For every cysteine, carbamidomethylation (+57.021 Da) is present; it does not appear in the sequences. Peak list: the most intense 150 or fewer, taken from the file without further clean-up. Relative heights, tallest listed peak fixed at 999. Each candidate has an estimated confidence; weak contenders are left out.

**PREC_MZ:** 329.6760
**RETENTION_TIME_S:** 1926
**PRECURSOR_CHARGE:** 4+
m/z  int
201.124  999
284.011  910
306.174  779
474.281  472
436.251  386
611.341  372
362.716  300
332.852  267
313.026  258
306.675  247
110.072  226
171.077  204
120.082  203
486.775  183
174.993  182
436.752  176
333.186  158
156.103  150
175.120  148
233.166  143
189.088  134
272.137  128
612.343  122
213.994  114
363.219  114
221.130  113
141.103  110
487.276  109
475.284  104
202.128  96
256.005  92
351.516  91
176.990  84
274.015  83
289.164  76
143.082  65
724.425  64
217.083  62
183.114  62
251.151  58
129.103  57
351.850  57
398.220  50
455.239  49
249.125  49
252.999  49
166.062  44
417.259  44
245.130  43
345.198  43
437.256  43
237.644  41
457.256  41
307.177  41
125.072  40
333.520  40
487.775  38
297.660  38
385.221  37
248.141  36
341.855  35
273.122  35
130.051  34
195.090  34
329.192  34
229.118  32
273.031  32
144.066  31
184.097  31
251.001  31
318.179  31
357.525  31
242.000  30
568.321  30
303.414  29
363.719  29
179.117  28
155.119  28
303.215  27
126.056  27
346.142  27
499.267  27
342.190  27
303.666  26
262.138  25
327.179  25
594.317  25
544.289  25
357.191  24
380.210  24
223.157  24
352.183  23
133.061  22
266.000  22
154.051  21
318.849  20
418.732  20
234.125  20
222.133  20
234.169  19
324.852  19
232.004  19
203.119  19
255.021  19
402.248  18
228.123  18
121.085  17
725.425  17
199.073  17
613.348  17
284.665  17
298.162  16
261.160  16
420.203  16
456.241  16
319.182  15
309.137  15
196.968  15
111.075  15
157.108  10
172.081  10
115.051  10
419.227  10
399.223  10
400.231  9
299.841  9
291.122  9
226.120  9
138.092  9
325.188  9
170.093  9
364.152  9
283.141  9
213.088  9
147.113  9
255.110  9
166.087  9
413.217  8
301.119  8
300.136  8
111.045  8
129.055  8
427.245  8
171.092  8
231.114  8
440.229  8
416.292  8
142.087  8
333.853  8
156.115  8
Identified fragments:
- y1 +R, 175.120
- y2 +K, 303.215
- y3 +N, 417.259
- y4 +G, 474.281
- y4^2, 237.644
- y5 +H, 611.341
- y5^2, 306.174
- y6 +I, 724.425
- y6^2, 362.716
- y7^2 +F, 436.251
- y8^2 +T, 486.775
- y8^3, 324.852
- y9^2 +N[Deamidated], 544.289
- b2 +DI, 229.118
- y1-H2O, 157.108
- y3-NH3, 400.231
- y4-NH3, 457.256
- y5-NH3, 594.317
- y5-NH3^2, 297.660
- a2, 201.124
- int. N[Deamidated]T-CO, 189.088
- int. HG, 195.090
- int. N[Deamidated]T-H2O, 199.073
- int. N[Deamidated]T, 217.083
- int. TF-CO, 221.130
- int. IH-CO, 223.157
- int. TF-H2O, 231.114
- int. FI-CO, 233.166
- int. TF, 249.125
- int. IH, 251.151
- int. FI, 261.160
- int. N[Deamidated]TF-H2O, 346.142
- int. N[Deamidated]TF, 364.152
- int. FIH, 398.220
- int. TFIH, 499.267
- immonium H, 110.072
- immonium F, 120.082
- immonium H 13C, 111.075
- immonium F 13C, 121.085
- a2 13C, 202.128
- int. TF-CO 13C, 222.133
- int. FI-CO 13C, 234.169
- y5-NH3^2 13C, 298.162
- y5^2 13C, 306.675
- y5^2 13C2, 307.177
- y8^3 13C, 325.188
- y6^2 13C, 363.219
- y6^2 13C2, 363.719
- int. FIH 13C, 399.223
- y7^2 13C, 436.752
- y7^2 13C2, 437.256
- y4 13C, 475.284
- y8^2 13C, 487.276
- y8^2 13C2, 487.775
- y5 13C, 612.343
- y5 13C2, 613.348
- y6 13C, 725.425
Top candidate: DIN[Deamidated]TFIHGNKR
Assignment confidence: 0.99
Formula: C57H90N18O18
Calculated monoisotopic mass: 1314.6680 Da
Bonds covered: 9 of 10
Precursor neutral mass: 1314.675 Da
Order not shown by the fragments: D1-I2

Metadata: Material from Homo sapiens was analysed. Cleaved with trypsin. The peptide ions were fragmented by HCD.